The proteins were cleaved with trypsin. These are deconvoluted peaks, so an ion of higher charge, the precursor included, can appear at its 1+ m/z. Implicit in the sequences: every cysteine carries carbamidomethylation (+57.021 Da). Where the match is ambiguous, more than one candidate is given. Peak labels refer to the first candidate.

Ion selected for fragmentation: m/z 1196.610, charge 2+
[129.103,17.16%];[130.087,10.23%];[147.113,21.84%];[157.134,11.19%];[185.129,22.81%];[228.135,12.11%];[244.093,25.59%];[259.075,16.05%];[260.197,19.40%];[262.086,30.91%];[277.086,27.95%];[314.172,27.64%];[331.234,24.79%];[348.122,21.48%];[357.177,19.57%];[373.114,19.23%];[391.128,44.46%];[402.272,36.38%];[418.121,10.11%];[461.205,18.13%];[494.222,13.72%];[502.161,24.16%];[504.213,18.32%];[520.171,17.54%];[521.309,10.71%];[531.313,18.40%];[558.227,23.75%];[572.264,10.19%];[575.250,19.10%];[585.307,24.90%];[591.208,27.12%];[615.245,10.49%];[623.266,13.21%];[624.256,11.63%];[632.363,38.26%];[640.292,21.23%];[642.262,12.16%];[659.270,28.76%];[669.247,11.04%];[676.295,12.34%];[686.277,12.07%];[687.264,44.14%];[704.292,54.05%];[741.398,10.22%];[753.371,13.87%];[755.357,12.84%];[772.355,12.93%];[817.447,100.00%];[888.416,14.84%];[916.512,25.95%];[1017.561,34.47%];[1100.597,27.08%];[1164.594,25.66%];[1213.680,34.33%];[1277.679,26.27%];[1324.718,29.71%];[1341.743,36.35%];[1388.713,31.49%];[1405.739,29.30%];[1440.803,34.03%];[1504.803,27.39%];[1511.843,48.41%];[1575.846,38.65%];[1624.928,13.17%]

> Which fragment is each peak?
y1 +K	147.113
y2 +L	260.197
y3 +A	331.234
y4 +A	402.272
y5 +E	531.313
y6 +T	632.363
y8 +GQ	817.447
y9 +V	916.512
y10 +T	1017.561
y11 +M(ox)	1164.594
y12 +L	1277.679
y13 +Q	1405.739
y14 +V	1504.803
y15 +A	1575.846
b2 +LA	185.129
b3 +E	314.172
b4 +M(ox)	461.205
b5 +N	575.250
b6 +E	704.292
b8 +IA	888.416
y1-H2O	129.103
y1-NH3	130.087
y11-CH4SO	1100.597
y12-CH4SO	1213.680
y13-CH4SO	1341.743
y13-NH3	1388.713
y14-CH4SO	1440.803
y15-CH4SO	1511.843
y16-CH4SO	1624.928
b5-NH3	558.227
b6-CH4SO	640.292
b6-H2O	686.277
b6-NH3	687.264
a2	157.134
a6	676.295
VQ internal	228.135
NE internal	244.093
EM(ox)-H2O internal	259.075
M(ox)N internal	262.086
EM(ox) internal	277.086
AEM(ox) internal	348.122
NEI internal	357.177
EM(ox)N internal	391.128
M(ox)NEI internal	504.213
EM(ox)NE internal	520.171

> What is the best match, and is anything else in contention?
LAEM(ox)NEIAVQLM(ox)TVGQTEAALK [99%]

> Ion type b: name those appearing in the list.
b2, b3, b4, b5, b6 and b8.